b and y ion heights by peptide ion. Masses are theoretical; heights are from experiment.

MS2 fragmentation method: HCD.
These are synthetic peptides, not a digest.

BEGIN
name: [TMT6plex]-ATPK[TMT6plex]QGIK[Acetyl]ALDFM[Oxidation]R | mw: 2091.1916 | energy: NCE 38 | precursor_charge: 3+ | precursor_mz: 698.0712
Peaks
  175.119[8701] "y1"
  301.207[8198] "b1"
  322.154[200] "y2"
  402.255[8901] "b2"
  428.786[3601] "b4++"
  469.223[4399] "y3"
  492.816[3401] "b5++"
  521.326[4399] "b6++"
  577.869[5200] "b7++"
  584.250[300] "y4"
  662.921[7900] "b8++"
  697.334[300] "y5"
  754.982[1801] "b10++"
  768.371[300] "y6"
  812.495[10000] "b11++"
  845.979[400] "y12++"
  886.030[700] "b12++"
  959.547[700] "b13++"
  984.624[200] "b5"
  1154.730[200] "b7"
  1395.872[200] "b9"
END

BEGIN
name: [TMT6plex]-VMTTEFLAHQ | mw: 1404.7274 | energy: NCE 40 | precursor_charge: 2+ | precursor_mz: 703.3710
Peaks
  147.076[1700] "y1"
  284.135[5000] "y2"
  329.239[2500] "b1"
  355.172[700] "y3"
  460.279[2200] "b2"
  468.257[200] "y4"
  561.327[1801] "b3"
  615.325[100] "y5"
  662.374[2000] "b4"
  791.417[10000] "b5"
  938.485[6802] "b6"
  1051.570[2500] "b7"
  1122.607[1000] "b8"
END

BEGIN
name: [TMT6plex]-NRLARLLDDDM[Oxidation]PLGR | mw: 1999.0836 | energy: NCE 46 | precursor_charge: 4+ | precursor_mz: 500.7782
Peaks
  175.119[8101] "y1"
  221.642[1801] "y4++"
  232.140[3601] "y2"
  250.661[1801] "b2++"
  280.850[2100] "b5+++"
  307.203[300] "b3++"
  342.721[900] "b4++"
  344.213[700] "b1"
  345.224[5000] "y3"
  356.240[500] "b7+++"
  394.582[5200] "b8+++"
  420.772[700] "b5++"
  432.924[6499] "b9+++"
  442.277[9502] "y4"
  471.267[10000] "b10+++"
  477.314[600] "b6++"
  500.314[2900] "b2"
  533.856[1100] "b7++"
  591.369[1500] "b8++"
  613.398[300] "b3"
  648.883[1700] "b9++"
  684.435[300] "b4"
  706.396[3101] "b10++"
END

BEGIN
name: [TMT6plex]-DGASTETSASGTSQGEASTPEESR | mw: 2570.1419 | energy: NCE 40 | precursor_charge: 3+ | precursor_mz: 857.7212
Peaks
  175.119[4099] "y1"
  262.151[5801] "y2"
  345.197[2600] "b1"
  391.194[2200] "y3"
  402.219[1200] "b2"
  473.256[2700] "b3"
  560.288[3201] "b4"
  617.289[10000] "y5"
  661.335[4299] "b5"
  718.337[3101] "y6"
  790.378[6802] "b6"
  805.369[4299] "y7"
  876.406[5200] "y8"
  891.426[4299] "b7"
  978.458[3799] "b8"
  1005.448[2100] "y9"
  1049.495[3899] "b9"
  1062.470[6899] "y10"
  1136.527[1801] "b10"
  1277.560[1801] "y12"
  1294.596[1100] "b12"
END

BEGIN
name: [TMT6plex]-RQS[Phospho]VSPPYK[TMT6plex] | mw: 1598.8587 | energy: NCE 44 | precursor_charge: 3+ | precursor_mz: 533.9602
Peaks
  193.639[1700] "b1++"
  257.669[2200] "b2++"
  318.700[2600] "y3++"
  341.168[800] "b3++"
  367.226[3101] "y4++"
  376.276[6499] "y1"
  386.271[2000] "b1"
  514.330[500] "b2"
  539.339[4600] "y2"
  636.392[10000] "y3"
  733.445[4800] "y4"
  820.477[600] "y5"
END

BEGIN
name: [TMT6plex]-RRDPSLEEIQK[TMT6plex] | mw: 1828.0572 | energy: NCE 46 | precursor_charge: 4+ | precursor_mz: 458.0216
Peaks
  193.639[100] "b1++"
  219.805[700] "b3+++"
  252.156[100] "b4+++"
  271.690[1600] "b2++"
  281.166[1400] "b5+++"
  318.861[200] "b6+++"
  329.203[2600] "b3++"
  361.875[500] "b7+++"
  376.276[10000] "y1"
  377.730[300] "b4++"
  386.271[1801] "b1"
  404.889[100] "b8+++"
  421.246[1200] "b5++"
  477.788[900] "b6++"
  504.334[5698] "y2"
  542.309[2500] "b7++"
  606.830[900] "b8++"
  617.418[300] "y3"
  657.399[800] "b3"
END

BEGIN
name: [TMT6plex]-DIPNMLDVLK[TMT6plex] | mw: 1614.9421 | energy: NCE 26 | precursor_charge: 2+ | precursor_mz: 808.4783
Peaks
  345.197[3999] "b1"
  376.276[3799] "y1"
  458.281[8701] "b2"
  489.360[1200] "y2"
  579.841[600] "y8++"
  588.428[3701] "y3"
  636.383[800] "y9++"
  669.377[300] "b4"
  703.455[1000] "y4"
  816.539[700] "y5"
  913.501[800] "b6"
  947.580[500] "y6"
  1028.528[3401] "b7"
  1061.623[500] "y7"
  1127.597[800] "b8"
  1158.675[10000] "y8"
  1240.681[1300] "b9"
  1271.760[1801] "y9"
END

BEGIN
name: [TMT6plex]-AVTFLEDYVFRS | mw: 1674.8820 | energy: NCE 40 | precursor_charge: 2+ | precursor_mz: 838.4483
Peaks
  262.151[1400] "y2"
  301.207[9800] "b1"
  400.276[4900] "b2"
  409.219[1100] "y3"
  501.323[3999] "b3"
  508.288[600] "y4"
  648.392[5400] "b4"
  671.351[10000] "y5"
  761.476[2900] "b5"
  785.927[400] "b11++"
  786.378[1700] "y6"
  890.518[1200] "b6"
  915.421[600] "y7"
  1005.545[6099] "b7"
  1028.505[700] "y8"
  1168.609[1100] "b8"
  1175.573[800] "y9"
  1267.677[300] "b9"
  1276.621[1200] "y10"
  1375.689[600] "y11"
  1414.746[200] "b10"
END

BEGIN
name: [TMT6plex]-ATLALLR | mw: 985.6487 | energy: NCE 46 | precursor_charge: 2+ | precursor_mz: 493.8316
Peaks
  175.119[9702] "y1"
  288.203[1100] "y2"
  301.207[2400] "b1"
  401.287[300] "y3"
  402.255[4800] "b2"
  472.324[700] "y4"
  515.339[8799] "b3"
  586.376[10000] "b4"
  686.456[700] "y6"
  699.460[1400] "b5"
END

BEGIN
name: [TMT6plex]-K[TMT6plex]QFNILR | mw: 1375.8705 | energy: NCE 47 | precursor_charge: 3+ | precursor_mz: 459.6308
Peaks
  175.119[10000] "y1"
  288.203[1400] "y2"
  294.218[1899] "b1++"
  358.247[3999] "b2++"
  401.287[1000] "y3"
  431.781[2400] "b3++"
  488.803[4299] "b4++"
  515.330[900] "y4"
  587.428[500] "b1"
  662.398[700] "y5"
  715.487[300] "b2"
  790.457[700] "y6"
  976.598[400] "b4"
END

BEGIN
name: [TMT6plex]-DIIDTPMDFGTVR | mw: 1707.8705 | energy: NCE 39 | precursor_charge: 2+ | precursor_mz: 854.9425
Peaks
  175.119[3000] "y1"
  274.187[400] "y2"
  345.197[8599] "b1"
  375.235[100] "y3"
  432.257[600] "y4"
  458.281[4299] "b2"
  571.365[2100] "b3"
  579.325[10000] "y5"
  686.392[7002] "b4"
  694.352[300] "y6"
  787.440[2600] "b5"
  884.493[100] "b6"
  922.445[1600] "y8"
  1015.533[300] "b7"
  1023.493[3799] "y9"
  1130.560[1600] "b8"
  1138.520[1000] "y10"
  1251.604[800] "y11"
  1277.629[100] "b9"
  1334.650[100] "b10"
  1364.688[1000] "y12"
  1534.766[100] "b12"
END

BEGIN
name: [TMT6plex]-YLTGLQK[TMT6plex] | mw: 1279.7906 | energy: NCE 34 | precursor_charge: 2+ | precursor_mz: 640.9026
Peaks
  376.276[5898] "y1"
  393.234[10000] "b1"
  504.334[2700] "y2"
  506.318[3999] "b2"
  607.365[1899] "b3"
  617.418[800] "y3"
  664.387[1400] "b4"
  674.440[2700] "y4"
  775.488[3000] "y5"
  777.471[1300] "b5"
  888.572[2300] "y6"
  905.529[900] "b6"
END

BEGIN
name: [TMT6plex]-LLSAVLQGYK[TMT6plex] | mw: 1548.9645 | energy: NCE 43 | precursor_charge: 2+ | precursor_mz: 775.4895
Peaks
  343.254[10000] "b1"
  376.276[4600] "y1"
  456.338[5000] "b2"
  539.339[1801] "y2"
  543.370[6201] "b3"
  596.361[4700] "y3"
  614.407[7300] "b4"
  713.476[5400] "b5"
  724.419[2200] "y4"
  826.560[1801] "b6"
  837.503[2500] "y5"
  936.572[700] "y6"
  954.619[700] "b7"
  1007.609[500] "y7"
  1011.640[400] "b8"
  1094.641[800] "y8"
  1174.703[100] "b9"
  1207.725[600] "y9"
END